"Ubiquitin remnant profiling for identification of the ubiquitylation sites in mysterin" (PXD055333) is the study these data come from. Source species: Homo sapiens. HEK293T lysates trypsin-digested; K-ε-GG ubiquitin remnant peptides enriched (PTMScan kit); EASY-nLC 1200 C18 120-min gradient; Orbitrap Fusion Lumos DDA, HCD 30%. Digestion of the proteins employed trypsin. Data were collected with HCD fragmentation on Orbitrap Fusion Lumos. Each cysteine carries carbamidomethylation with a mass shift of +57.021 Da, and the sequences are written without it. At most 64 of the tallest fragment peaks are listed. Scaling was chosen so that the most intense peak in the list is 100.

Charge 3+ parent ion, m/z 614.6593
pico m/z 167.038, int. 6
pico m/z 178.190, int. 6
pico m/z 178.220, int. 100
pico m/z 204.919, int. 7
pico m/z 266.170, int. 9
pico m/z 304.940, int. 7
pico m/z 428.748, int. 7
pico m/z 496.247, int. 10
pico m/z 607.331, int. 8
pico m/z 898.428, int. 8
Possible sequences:
1. ILFLFYFPAAYYASR	tentative, 60%
2. something else	tentative, 40%
Measured neutral mass: 1840.956 Da
Explained peaks:
y4: 496.247
y8: 898.428